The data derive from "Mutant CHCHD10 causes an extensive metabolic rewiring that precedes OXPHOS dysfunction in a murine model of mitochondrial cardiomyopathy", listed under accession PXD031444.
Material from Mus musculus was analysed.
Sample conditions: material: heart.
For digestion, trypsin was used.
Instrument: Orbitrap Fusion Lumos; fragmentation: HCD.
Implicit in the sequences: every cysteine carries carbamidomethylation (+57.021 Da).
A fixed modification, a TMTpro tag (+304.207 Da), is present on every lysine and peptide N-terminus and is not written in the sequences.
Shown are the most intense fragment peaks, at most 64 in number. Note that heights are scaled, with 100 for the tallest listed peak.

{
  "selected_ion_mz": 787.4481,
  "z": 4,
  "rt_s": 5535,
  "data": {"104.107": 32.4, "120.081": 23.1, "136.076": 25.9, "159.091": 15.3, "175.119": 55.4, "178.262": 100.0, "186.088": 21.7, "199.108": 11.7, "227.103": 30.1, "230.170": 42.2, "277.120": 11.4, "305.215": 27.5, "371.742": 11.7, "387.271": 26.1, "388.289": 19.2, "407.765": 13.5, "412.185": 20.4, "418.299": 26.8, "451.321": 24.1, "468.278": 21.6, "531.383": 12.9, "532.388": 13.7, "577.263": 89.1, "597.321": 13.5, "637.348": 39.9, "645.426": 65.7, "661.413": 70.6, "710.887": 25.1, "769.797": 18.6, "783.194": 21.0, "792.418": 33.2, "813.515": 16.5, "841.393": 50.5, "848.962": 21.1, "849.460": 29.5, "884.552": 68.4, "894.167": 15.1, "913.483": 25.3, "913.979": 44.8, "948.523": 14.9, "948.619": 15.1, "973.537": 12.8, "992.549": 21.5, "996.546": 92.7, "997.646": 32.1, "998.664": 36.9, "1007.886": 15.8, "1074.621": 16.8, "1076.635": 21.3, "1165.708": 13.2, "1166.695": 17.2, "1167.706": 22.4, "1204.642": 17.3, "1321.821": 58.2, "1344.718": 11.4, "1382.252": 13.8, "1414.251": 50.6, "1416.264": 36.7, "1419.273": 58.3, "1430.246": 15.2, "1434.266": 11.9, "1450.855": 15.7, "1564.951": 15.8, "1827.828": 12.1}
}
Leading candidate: YEEDKFYLEPYLKEVIR
Confidence in the match: 0.99
Modifications: only the fixed ones
Molecular formula: C130[13C]21H231N25[15N]6O40
Calculated monoisotopic mass: 3145.7521 Da
Share of listed intensity explained: 34%
Protein: Cytochrome b-c1 complex subunit 7 (Uqcrb, Q9D855)
Residues: 84-100
Protein's organism: Mus musculus
Precursor neutral mass: 3145.763 Da
Order not shown by the fragments: E3-D4, P10-L12, K13-E14, V15-I16
Fragment annotation: 120.081 Imm-F, 136.076 Imm-Y, 175.119 y1, 305.215 intact tag, 387.271 y3, 468.278 b1, 597.321 b2, 637.348 b5++, 661.413 y8++, 710.887 b6++, 783.194 prec-NH3++++, 792.418 b7++, 841.393 b4, 848.962 b8++, 849.460 b8++ 13C, 913.483 b9++, 913.979 b9++ 13C, 948.619 y5, 1321.821 y8, 1450.855 y9